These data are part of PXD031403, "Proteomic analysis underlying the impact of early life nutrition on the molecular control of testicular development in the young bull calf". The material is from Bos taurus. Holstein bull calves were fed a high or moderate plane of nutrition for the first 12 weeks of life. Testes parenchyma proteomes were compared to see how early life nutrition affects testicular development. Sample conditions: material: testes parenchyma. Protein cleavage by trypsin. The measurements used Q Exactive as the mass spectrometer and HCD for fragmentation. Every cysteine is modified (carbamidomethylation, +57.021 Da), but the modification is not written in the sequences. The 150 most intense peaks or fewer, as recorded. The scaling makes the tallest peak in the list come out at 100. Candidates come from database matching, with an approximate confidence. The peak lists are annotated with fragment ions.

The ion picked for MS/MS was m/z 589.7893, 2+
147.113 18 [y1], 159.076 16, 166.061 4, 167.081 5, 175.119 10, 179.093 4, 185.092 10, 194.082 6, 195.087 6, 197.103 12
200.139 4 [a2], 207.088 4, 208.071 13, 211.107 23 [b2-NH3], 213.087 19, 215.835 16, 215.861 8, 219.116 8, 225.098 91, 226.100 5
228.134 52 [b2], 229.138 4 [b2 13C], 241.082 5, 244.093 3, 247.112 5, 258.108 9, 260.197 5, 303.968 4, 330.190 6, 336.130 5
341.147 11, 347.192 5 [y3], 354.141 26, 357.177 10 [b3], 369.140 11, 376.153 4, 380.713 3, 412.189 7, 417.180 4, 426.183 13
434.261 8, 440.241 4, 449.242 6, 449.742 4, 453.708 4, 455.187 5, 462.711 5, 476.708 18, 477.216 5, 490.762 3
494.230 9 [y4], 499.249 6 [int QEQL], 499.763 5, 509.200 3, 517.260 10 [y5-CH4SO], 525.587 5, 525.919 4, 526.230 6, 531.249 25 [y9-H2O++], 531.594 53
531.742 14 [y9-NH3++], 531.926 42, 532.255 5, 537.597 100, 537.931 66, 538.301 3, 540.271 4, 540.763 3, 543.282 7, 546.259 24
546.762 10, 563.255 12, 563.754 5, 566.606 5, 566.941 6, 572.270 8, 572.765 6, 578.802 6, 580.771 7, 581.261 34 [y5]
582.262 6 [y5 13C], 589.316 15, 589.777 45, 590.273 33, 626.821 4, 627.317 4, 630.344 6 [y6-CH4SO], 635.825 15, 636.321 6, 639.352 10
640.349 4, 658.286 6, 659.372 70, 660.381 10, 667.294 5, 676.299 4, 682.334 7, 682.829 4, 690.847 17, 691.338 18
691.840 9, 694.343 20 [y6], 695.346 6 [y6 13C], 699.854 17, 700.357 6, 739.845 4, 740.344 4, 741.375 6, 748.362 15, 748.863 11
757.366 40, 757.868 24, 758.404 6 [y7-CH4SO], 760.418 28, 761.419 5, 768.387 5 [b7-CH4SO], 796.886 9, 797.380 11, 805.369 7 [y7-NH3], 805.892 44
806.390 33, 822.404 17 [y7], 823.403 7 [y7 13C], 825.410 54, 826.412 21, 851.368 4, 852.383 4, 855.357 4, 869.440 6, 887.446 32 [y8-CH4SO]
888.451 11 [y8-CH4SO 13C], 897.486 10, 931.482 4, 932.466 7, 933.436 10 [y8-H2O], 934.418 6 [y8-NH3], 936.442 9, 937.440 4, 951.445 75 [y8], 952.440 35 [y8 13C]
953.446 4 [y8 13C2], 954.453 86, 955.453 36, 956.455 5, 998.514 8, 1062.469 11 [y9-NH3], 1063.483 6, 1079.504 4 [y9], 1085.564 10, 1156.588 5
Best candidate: VQEQLSM[Oxidation]AEK, probability 99%
Modifications: oxidation on M7 | Elemental formula: C48H83N13O19S | Calculated monoisotopic mass: 1177.5649 Da | Precursor mass error: -0.7 ppm | Matched intensity: 23% | Backbone bonds with an ion: 8 of 9 | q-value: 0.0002 | Source protein: Leucine zipper transcription factor-like protein 1 (LZTFL1, Q3ZBL4) | Organism: Bos taurus | Precursor neutral mass: 1177.564 Da | Stretches of unproven order: A8-E9
Likely also present: ASPDQNASTHTPQSSLK (3+), giving b2 159.076, y2 260.197, y4 434.261, y6 659.372, y7 760.418, y10 1085.564, y11 1156.588